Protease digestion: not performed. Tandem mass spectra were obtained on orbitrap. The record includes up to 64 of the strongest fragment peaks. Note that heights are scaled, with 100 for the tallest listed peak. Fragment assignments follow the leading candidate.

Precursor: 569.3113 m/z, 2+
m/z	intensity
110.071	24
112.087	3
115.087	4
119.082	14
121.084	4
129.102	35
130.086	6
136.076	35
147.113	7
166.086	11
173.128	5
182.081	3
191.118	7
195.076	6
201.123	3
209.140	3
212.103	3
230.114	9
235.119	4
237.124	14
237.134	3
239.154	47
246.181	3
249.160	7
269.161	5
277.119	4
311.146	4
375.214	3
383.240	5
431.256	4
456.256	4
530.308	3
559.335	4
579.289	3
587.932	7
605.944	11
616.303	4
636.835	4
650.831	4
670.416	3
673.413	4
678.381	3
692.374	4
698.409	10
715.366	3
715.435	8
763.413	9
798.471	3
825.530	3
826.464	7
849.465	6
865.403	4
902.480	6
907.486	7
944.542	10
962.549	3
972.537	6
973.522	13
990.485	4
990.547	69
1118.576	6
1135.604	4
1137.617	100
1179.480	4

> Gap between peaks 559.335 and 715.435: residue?
gap=156.100; residue=arginine (R); residue mass=156.101

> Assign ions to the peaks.
112.087 is R-NH3 immonium | 166.086 is y1 | 191.118 is a2 | 277.119 is y2-H2O | 375.214 is b3 | 559.335 is b5 | 579.289 is y4 | 692.374 is y5 | 698.409 is b6-NH3 | 715.435 is b6 | 763.413 is y6 | 826.464 is b7-NH3 | 902.480 is y7-NH3 | 944.542 is a8 | 972.537 is b8 | 973.522 is y8-NH3 | 990.547 is y8 | 1137.617 is parent

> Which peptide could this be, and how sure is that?
* FARALRQEF: 99%